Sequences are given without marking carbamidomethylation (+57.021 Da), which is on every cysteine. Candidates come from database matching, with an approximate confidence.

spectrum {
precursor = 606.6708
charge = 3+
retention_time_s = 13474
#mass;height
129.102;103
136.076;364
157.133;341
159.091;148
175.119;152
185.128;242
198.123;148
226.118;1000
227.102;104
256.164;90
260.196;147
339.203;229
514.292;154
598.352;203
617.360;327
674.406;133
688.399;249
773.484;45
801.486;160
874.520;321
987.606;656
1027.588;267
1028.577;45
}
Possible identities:
  LAAITGTYPELASLLER | 0.90
Mods: none
Calculated mass: 1816.9935 Da
Mass error: -1.6 ppm
Cleavages seen: 7 of 16
Protein: DNA mismatch repair protein MutS (mutS, Q88ME7)
Protein positions: 392-408
Observed mass: 1816.991 Da
Order taken from the database: L1-A2, I4-Y8, P9-E10, S13-E16
Peak assignments:
* 136.076 = immonium Y
* 157.133 = a_2
* 617.360 = y_5
* 1027.588 = y_9
* 688.399 = y_6
* 185.128 = b_2
* 801.486 = y_7
* 514.292 = y_9++
* 175.119 = y_1
* 227.102 = int PE
* 256.164 = b_3

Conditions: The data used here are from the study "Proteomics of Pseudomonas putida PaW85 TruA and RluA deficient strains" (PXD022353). Species: Pseudomonas putida KT2440. Conditions of this sample: strain: PaW85 (KT2440 isogenic); material: whole cells; genotype: wild type; medium: M9 glucose + casamino acids; time: mid-log phase. Protease: trypsin. Source instrument: LTQ Orbitrap XL.